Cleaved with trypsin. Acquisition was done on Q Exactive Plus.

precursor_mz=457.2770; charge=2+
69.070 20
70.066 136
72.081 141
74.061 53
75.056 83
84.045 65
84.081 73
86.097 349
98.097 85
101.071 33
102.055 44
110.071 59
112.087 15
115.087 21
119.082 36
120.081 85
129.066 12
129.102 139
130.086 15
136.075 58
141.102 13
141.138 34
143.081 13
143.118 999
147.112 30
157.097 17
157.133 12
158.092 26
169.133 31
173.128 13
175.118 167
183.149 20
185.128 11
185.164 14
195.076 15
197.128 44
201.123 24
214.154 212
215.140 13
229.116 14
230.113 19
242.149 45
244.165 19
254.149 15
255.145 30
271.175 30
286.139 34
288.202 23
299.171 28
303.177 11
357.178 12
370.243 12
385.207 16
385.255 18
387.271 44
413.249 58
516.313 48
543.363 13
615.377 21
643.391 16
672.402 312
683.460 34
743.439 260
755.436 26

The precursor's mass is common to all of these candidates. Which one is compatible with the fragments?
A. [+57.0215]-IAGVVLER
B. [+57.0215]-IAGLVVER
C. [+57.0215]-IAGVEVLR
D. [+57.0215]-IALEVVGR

Option C, [+57.0215]-IAGVEVLR.

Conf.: probable
Peak labels: 72.081: immonium V | 84.045: immonium E-H2O | 86.097: immonium L/I | 101.071: AG-CO internal | 102.055: immonium E | 112.087: immonium R-NH3 | 129.066: AG internal | 129.102: GV-CO internal | 143.118: a1 | 157.097: GV internal | 158.092: y1-NH3 | 175.118: y1 | 201.123: VE-CO internal | 214.154: a2 | 229.116: VE internal | 242.149: b2 | 271.175: a3 | 286.139: GVE internal | 288.202: y2 | 299.171: b3 | 357.178: AGVE internal | 370.243: y3-NH3 | 385.207: GVEV internal | 387.271: y3 | 516.313: y4 | 615.377: y5 | 672.402: y6 | 743.439: y7